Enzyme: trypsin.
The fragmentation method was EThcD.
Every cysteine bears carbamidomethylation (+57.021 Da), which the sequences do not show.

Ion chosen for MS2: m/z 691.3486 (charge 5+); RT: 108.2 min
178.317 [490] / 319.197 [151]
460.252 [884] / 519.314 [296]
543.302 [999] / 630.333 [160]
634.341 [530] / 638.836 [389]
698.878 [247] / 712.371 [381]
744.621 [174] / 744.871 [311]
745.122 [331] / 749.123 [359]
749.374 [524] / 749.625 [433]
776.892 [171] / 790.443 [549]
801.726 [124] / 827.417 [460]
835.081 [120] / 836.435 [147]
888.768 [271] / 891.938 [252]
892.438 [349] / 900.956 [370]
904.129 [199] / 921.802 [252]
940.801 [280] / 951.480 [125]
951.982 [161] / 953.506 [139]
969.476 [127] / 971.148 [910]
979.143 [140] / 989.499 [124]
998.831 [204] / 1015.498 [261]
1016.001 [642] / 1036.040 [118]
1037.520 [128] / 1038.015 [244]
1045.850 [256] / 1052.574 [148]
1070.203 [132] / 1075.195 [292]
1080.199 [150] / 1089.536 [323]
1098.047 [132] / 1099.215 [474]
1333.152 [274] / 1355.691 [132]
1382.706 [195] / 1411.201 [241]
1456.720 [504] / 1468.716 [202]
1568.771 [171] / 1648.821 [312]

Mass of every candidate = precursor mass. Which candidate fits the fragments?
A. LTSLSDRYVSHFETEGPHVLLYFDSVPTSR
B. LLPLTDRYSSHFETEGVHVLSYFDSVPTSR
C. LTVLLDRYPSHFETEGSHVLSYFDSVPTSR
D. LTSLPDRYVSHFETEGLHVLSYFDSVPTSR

A, sequence LTSLSDRYVSHFETEGPHVLLYFDSVPTSR. Looking at matched b, y, c and z ions, we get 28 for A, 7 for B, 8 for C and 10 for D.

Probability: 99%
Identified fragments: c3 = 319.197; y4 = 460.252; c5 = 519.314; z5 = 543.302; z6 = 630.333; c6 = 634.341; c11++ = 638.836; y12++ = 698.878; c12++ = 712.371; c13++ = 776.892; c7 = 790.443; c14++ = 827.417; z15++ = 836.435; z23+++ = 888.768; c15++ = 891.938; c15++ iso1 = 892.438; z16++ = 900.956; z24+++ = 940.801; z17++ = 951.480; z17++ iso1 = 951.982; c8 = 953.506; c25+++ = 971.148; z25+++ = 979.143; y18-NH3++ = 1015.498; z18++ = 1016.001; z27+++ = 1045.850; c9 = 1052.574; c28+++ = 1070.203; y28+++ = 1080.199; z19++ = 1089.536; c29+++ = 1099.215